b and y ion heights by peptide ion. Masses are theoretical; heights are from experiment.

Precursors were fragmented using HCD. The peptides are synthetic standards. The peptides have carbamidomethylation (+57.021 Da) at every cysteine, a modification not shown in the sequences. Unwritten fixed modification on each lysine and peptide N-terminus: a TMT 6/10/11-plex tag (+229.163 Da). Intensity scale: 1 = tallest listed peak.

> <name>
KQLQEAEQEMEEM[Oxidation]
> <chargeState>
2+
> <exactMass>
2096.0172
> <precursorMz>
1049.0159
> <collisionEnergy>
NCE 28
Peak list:
1. 166.053:0.110 y1
2. 295.096:0.130 y2
3. 424.138:0.040 y3
4. 555.179:0.070 y4
5. 578.858:0.050 b6(2+)
6. 587.428:0.100 b1
7. 643.379:0.170 b7(2+)
8. 684.221:0.030 y5
9. 707.409:0.280 b8(2+)
10. 771.930:0.900 b9(2+)
11. 812.280:0.060 y6
12. 828.571:0.070 b3
13. 837.450:0.470 b10(2+)
14. 901.972:0.930 b11(2+)
15. 956.629:0.100 b4
16. 966.493:1.000 b12(2+)
17. 1085.672:0.110 b5
18. 1156.709:0.100 b6
19. 1285.752:0.160 b7
20. 1413.810:0.090 b8
21. 1542.853:0.090 b9
22. 1673.893:0.030 b10
//

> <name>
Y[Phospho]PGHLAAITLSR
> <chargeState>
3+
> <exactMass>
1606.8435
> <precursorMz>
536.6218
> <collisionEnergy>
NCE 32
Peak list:
1. 175.119:0.080 y1
2. 375.235:0.040 y3
3. 382.670:1.000 b4(2+)
4. 439.212:0.310 b5(2+)
5. 473.200:0.030 b1
6. 474.731:0.300 b6(2+)
7. 476.283:0.160 y4
8. 491.296:0.040 y9(2+)
9. 510.249:0.190 b7(2+)
10. 566.791:0.020 b8(2+)
11. 568.333:0.020 y11(2+)
12. 589.367:0.140 y5
13. 617.315:0.020 b9(2+)
14. 627.274:0.130 b3
15. 660.404:0.320 y6
16. 731.441:0.520 y7
17. 764.333:0.130 b4
18. 844.525:0.200 y8
//

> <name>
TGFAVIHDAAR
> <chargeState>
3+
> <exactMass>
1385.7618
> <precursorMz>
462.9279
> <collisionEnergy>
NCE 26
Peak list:
1. 175.119:0.060 y1
2. 246.156:0.020 y2
3. 285.143:0.780 y5(2+)
4. 317.193:0.190 y3
5. 331.218:0.010 b1
6. 341.685:0.310 y6(2+)
7. 388.239:0.030 b2
8. 391.219:0.070 y7(2+)
9. 426.738:0.020 y8(2+)
10. 432.220:0.520 y4
11. 478.282:0.110 b7(2+)
12. 535.308:0.190 b3
13. 535.795:0.110 b8(2+)
14. 569.279:1.000 y5
15. 571.314:0.040 b9(2+)
16. 606.345:0.800 b4
17. 606.832:0.030 b10(2+)
18. 682.363:0.370 y6
19. 705.413:0.940 b5
20. 781.432:0.050 y7
21. 818.497:0.390 b6
22. 852.469:0.010 y8
//

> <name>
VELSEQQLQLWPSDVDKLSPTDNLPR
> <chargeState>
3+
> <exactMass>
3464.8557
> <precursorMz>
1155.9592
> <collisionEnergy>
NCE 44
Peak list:
1. 175.119:0.210 y1
2. 272.172:0.290 y2
3. 329.239:0.440 b1
4. 458.281:1.000 b2
5. 499.299:0.970 y4
6. 571.365:0.690 b3
7. 614.326:0.060 y5
8. 658.397:0.670 b4
9. 685.404:0.110 y10(2+)
10. 715.373:0.040 y6
11. 787.440:0.770 b5
12. 792.451:0.030 y12(2+)
13. 812.426:0.150 y7
14. 899.458:0.160 y8
15. 915.498:0.640 b6
16. 942.007:0.020 y15(2+)
17. 1012.542:0.090 y9
18. 1043.557:0.600 b7
19. 1156.641:0.220 b8
20. 1284.700:0.130 b9
21. 1369.800:0.160 y10
22. 1397.784:0.020 b10
23. 1583.895:0.040 y12
24. 1883.007:0.050 y15
//

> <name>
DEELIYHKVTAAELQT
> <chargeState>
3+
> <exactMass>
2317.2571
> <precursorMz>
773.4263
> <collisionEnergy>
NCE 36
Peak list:
1. 120.066:0.146 y1
2. 248.124:0.135 y2
3. 345.197:0.198 b1
4. 361.208:0.031 y3
5. 474.240:0.177 b2
6. 565.290:0.250 b7(2+)
7. 603.282:0.542 b3
8. 716.366:1.000 b4
9. 743.919:0.510 b8(2+)
10. 745.414:0.042 y11(2+)
11. 793.453:0.281 b9(2+)
12. 829.450:0.906 b5
13. 843.977:0.177 b10(2+)
14. 858.498:0.031 y13(2+)
15. 879.496:0.313 b11(2+)
16. 915.014:0.375 b12(2+)
17. 979.535:0.552 b13(2+)
18. 992.514:0.437 b6
19. 1036.077:0.062 b14(2+)
//

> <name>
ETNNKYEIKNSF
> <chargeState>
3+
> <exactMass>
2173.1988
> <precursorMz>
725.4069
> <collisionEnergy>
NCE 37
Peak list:
1. 359.213:0.559 b1
2. 460.260:0.136 b2
3. 523.306:0.475 b5(2+)
4. 574.303:0.169 b3
5. 604.837:0.356 b6(2+)
6. 669.359:0.966 b7(2+)
7. 688.346:0.305 b4
8. 724.419:0.525 y4
9. 725.901:1.000 b8(2+)
10. 743.937:0.153 y8(2+)
11. 800.959:0.136 y9(2+)
12. 837.503:0.373 y5
13. 857.980:0.085 y10(2+)
14. 904.530:0.085 b9(2+)
15. 908.504:0.288 y11(2+)
16. 966.546:0.169 y6
17. 1129.609:0.220 y7
//

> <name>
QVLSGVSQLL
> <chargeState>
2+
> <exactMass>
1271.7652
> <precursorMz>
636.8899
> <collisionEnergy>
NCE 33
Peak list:
1. 132.102:0.080 y1
2. 245.186:0.340 y2
3. 358.229:0.090 b1
4. 373.245:0.020 y3
5. 457.297:0.200 b2
6. 460.277:0.030 y4
7. 570.381:0.410 b3
8. 657.413:0.250 b4
9. 714.435:1.000 b5
10. 813.503:0.700 b6
11. 900.535:0.220 b7
12. 1028.594:0.480 b8
13. 1141.678:0.020 b9
//

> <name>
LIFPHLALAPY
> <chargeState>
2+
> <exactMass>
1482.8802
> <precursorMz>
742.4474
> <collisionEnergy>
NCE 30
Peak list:
1. 279.134:0.320 y2
2. 343.254:0.010 b1
3. 350.171:0.050 y3
4. 419.263:0.510 b5(2+)
5. 456.338:0.030 b2
6. 475.805:0.440 b6(2+)
7. 511.323:1.000 b7(2+)
8. 567.865:0.390 b8(2+)
9. 603.384:0.280 b9(2+)
10. 700.460:0.020 b4
11. 837.518:0.040 b5
12. 950.602:0.020 b6
13. 1021.640:0.030 b7
14. 1134.724:0.030 b8
15. 1205.761:0.040 b9
//

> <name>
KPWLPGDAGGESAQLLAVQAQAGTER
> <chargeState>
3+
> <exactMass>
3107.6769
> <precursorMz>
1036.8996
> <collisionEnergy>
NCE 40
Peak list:
1. 175.119:0.300 y1
2. 294.218:0.080 b1(2+)
3. 304.162:0.040 y2
4. 342.744:0.030 b2(2+)
5. 405.209:0.030 y3
6. 435.784:0.440 b3(2+)
7. 462.231:0.090 y4
8. 492.326:0.470 b4(2+)
9. 533.268:0.170 y5
10. 587.428:1.000 b1
11. 626.876:0.640 b7(2+)
12. 661.326:0.090 y6
13. 662.395:0.110 b8(2+)
14. 690.906:0.120 b9(2+)
15. 719.416:0.170 b10(2+)
16. 732.363:0.260 y7
17. 783.938:0.330 b11(2+)
18. 827.454:0.290 b12(2+)
19. 860.422:0.360 y8
20. 862.972:0.150 b13(2+)
21. 870.560:0.320 b3
22. 927.002:0.220 b14(2+)
23. 959.490:0.360 y9
24. 983.644:0.490 b4
25. 1030.528:0.630 y10
26. 1143.612:0.520 y11
27. 1252.745:0.090 b7
28. 1256.696:0.290 y12
29. 1384.754:0.100 y13
30. 1455.791:0.070 y14
31. 1542.823:0.060 y15
32. 1671.866:0.030 y16
//

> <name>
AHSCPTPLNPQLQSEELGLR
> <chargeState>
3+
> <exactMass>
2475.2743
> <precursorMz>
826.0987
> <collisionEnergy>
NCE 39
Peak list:
1. 175.119:0.390 y1
2. 219.637:0.110 b2(2+)
3. 263.153:0.060 b3(2+)
4. 301.207:0.290 b1
5. 343.168:0.710 b4(2+)
6. 345.224:0.170 y3
7. 391.694:0.060 b5(2+)
8. 438.266:0.520 b2
9. 442.218:0.240 b6(2+)
10. 458.309:0.260 y4
11. 490.745:0.150 b7(2+)
12. 525.298:0.370 b3
13. 547.287:0.100 b8(2+)
14. 587.351:0.210 y5
15. 604.308:0.140 b9(2+)
16. 685.329:1.000 b4
17. 716.394:0.170 y6
18. 782.382:0.070 b5
19. 803.426:0.360 y7
20. 883.429:0.400 b6
21. 931.484:0.460 y8
22. 1044.568:0.650 y9
23. 1093.566:0.100 b8
24. 1172.627:0.150 y10
25. 1207.609:0.200 b9
26. 1269.680:0.890 y11
27. 1383.723:0.160 y12
28. 1593.859:0.100 y14
//

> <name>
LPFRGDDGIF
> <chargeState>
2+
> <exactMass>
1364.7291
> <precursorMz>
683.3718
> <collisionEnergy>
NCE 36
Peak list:
1. 166.086:0.100 y1
2. 279.170:0.020 y2
3. 343.254:0.410 b1
4. 440.307:0.020 b2
5. 458.266:0.320 b6(2+)
6. 515.780:1.000 b7(2+)
7. 544.290:0.270 b8(2+)
8. 600.832:0.140 b9(2+)
9. 779.368:0.020 y7
10. 915.525:0.020 b6
11. 926.437:0.010 y8
12. 1023.489:0.580 y9
13. 1030.552:0.040 b7
14. 1087.573:0.070 b8
15. 1200.657:0.020 b9
//

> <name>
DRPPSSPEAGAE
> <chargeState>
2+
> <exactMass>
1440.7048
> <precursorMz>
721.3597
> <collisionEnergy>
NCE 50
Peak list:
1. 148.060:1.000 y1
2. 219.098:0.281 y2
3. 276.119:0.052 y3
4. 345.197:0.479 b1
5. 435.238:0.094 b6(2+)
6. 483.764:0.083 b7(2+)
7. 501.298:0.229 b2
8. 548.285:0.448 b8(2+)
9. 549.265:0.010 y11(2+)
10. 573.251:0.052 y6
11. 583.804:0.062 b9(2+)
12. 612.315:0.062 b10(2+)
13. 782.436:0.031 b5
14. 869.468:0.031 b6
15. 941.421:0.052 y10
16. 966.521:0.010 b7
17. 1095.563:0.042 b8
18. 1097.522:0.031 y11
//